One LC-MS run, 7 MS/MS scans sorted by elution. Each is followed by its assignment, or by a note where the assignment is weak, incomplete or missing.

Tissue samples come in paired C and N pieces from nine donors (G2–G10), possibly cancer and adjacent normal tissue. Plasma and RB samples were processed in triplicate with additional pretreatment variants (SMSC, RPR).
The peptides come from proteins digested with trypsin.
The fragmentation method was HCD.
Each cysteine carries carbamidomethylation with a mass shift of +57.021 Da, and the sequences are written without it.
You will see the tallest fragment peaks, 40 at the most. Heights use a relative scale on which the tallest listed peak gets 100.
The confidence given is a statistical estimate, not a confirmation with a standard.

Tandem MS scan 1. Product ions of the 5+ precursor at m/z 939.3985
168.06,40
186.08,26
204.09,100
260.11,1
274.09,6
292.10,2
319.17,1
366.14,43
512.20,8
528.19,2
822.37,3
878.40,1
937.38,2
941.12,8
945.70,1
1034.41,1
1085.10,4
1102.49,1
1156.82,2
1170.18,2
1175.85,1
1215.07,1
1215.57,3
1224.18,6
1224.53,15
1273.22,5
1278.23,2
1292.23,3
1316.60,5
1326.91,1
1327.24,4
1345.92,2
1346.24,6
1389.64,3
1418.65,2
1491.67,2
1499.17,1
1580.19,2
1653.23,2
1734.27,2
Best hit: no confident match

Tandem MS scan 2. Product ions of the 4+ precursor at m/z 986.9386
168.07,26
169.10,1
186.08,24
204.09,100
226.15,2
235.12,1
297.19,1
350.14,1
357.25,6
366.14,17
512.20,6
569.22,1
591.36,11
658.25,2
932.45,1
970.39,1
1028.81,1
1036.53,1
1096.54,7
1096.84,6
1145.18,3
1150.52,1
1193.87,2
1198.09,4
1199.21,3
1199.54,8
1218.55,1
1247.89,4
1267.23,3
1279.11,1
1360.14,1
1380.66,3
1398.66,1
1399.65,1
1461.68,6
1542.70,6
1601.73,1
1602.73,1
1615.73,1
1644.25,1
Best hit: APKPVEMVENSTDPHPIK carrying about 1956 Da of N-glycan of unsettled composition [probable]
What each peak is: oxonium HexNAc-2H2O at 168.07, b2 at 169.10, oxonium HexNAc-H2O at 186.08, oxonium HexNAc at 204.09, internal-PK at 226.15, internal-PH at 235.12, b3 at 297.19, internal-DPH at 350.14, y3 at 357.25, oxonium HexHexNAc at 366.14, oxonium HexHexNAcFuc at 512.20, y5 at 591.36, Y1++ at 1096.54, Y2++ at 1198.09, Y3++ at 1279.11, Y4++ at 1360.14, b13 at 1398.66, b13 13C at 1399.65, b15-NH3 at 1615.73

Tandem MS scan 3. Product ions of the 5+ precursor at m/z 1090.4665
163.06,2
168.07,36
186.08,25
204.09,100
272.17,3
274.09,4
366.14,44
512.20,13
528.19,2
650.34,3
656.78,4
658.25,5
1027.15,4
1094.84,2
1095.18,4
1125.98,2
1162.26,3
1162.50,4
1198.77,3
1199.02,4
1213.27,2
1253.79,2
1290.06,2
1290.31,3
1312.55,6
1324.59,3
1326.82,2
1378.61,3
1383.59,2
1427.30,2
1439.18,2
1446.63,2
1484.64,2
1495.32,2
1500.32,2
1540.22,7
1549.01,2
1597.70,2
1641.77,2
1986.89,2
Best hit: unknown

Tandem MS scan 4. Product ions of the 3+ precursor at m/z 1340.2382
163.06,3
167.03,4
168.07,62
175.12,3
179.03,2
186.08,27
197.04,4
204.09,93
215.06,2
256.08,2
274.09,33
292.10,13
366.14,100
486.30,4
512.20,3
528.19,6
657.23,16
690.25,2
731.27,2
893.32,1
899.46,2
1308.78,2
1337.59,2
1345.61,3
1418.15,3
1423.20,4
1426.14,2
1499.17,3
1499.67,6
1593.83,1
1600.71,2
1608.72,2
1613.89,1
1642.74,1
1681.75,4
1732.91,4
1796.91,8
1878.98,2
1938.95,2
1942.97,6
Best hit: none found

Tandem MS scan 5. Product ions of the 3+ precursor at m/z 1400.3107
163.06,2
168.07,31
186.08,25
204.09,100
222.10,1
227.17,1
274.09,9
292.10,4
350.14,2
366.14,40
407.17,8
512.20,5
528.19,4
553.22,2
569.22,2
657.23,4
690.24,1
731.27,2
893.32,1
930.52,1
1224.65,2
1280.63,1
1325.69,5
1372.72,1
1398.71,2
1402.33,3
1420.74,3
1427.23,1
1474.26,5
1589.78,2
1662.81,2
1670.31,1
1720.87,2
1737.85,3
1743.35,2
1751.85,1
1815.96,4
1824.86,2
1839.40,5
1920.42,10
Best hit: no peptide assigned

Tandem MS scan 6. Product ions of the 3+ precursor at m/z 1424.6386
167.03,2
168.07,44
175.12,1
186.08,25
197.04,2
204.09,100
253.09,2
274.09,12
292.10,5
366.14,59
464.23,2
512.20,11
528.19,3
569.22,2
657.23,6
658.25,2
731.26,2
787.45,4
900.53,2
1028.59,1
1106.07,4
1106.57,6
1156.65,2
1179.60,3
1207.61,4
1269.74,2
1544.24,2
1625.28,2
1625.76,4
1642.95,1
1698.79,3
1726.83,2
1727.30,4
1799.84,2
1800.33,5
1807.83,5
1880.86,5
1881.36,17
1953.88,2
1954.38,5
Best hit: DHN[Glycan:HexNAc5Hex5Fuc1NeuAc1]ATSILQQLPLLSAMR at M+1 [probable]
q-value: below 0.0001
Order not shown by the fragments: D1-H2, N3-I7, P12-L14, S15-M17
What each peak is: oxonium HexNAc-2H2O at 168.07, y1 at 175.12, oxonium HexNAc-H2O at 186.08, oxonium HexNAc at 204.09, b2 at 253.09, oxonium NeuAc-H2O at 274.09, oxonium NeuAc at 292.10, oxonium HexHexNAc at 366.14, y4 at 464.23, oxonium HexHexNAcFuc at 512.20, oxonium Hex2HexNAc at 528.19, oxonium HexHexNAcNeuAc at 657.23, y7 at 787.45, y8 at 900.53, y9 at 1028.59, Y1++ at 1106.07, Y1++ 13C at 1106.57, y10 at 1156.65, Y2++ at 1207.61, y11 at 1269.74

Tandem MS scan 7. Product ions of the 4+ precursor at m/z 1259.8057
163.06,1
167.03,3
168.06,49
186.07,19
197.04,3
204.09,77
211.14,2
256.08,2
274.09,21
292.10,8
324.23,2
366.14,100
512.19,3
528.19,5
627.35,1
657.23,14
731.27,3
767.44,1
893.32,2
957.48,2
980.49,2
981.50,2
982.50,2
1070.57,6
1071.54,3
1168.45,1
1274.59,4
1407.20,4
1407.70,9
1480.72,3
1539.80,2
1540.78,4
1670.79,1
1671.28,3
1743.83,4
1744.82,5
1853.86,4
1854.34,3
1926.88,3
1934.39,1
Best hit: no confident match